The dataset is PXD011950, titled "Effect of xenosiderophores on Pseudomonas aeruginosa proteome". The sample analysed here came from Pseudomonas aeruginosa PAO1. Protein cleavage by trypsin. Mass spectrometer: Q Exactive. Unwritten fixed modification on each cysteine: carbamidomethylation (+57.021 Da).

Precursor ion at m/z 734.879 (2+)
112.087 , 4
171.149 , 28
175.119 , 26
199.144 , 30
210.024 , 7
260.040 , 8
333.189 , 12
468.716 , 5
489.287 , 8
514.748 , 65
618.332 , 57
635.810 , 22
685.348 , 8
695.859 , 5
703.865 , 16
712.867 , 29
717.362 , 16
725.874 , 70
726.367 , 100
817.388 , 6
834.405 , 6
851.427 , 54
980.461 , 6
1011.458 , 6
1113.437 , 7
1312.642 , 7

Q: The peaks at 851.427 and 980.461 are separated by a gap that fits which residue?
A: Spacing 129.034 -> glutamate (E), residue mass 129.043.

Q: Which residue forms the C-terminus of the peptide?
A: It is arginine (R).

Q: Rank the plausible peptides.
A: VVLEGHTDERGTR
Estimated confidence: 0.99

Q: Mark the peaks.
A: p-NH3^2 (726.367), p-H2O^2 (725.874), y9^2 (514.748), y5 (618.332), b8 (851.427), b2 (199.144), a2 (171.149), y1 (175.119), y11^2 (635.810), y3 (333.189), y12^2 (685.348), y4 (489.287), y7-NH3 (817.388), y7 (834.405), y9-NH3 (1011.458), b9 (980.461), imm(R-NH3) (112.087)